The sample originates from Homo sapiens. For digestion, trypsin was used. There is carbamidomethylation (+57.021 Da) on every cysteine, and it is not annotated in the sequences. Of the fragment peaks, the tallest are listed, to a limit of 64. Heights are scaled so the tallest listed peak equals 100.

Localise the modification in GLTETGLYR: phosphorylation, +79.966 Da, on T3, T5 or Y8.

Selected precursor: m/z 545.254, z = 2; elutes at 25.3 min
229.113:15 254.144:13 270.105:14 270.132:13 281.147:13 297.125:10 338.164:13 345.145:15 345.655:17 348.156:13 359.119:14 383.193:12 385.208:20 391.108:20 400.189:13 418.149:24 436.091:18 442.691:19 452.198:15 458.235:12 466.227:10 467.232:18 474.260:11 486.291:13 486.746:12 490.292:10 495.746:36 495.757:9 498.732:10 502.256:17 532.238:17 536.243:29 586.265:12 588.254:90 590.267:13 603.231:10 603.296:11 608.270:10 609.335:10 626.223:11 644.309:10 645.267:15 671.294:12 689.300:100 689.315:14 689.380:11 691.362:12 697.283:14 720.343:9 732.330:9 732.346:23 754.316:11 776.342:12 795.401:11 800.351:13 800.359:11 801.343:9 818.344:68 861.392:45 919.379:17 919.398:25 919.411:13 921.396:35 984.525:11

Site assignment: Y8 (GLTETGLY(ph)R). Judged by y(2) at 418.149, b(5) at 502.256 and y(4) at 588.254, the fit is to Y8 and not to T5. A fit to y(4) at 588.254, y(5) at 689.300 and y(6) at 818.344 is obtained with Y8 and not with T3.

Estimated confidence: 0.99
Identified fragments:
ion	m/z
y(2)	418.149
y(4)	588.254
y(5)	689.300
y(6)	818.344
y(7)	919.398
b(5)	502.256
y(5)-H2O	671.294
b(4)-H2O	383.193
precursor-H2O++	536.243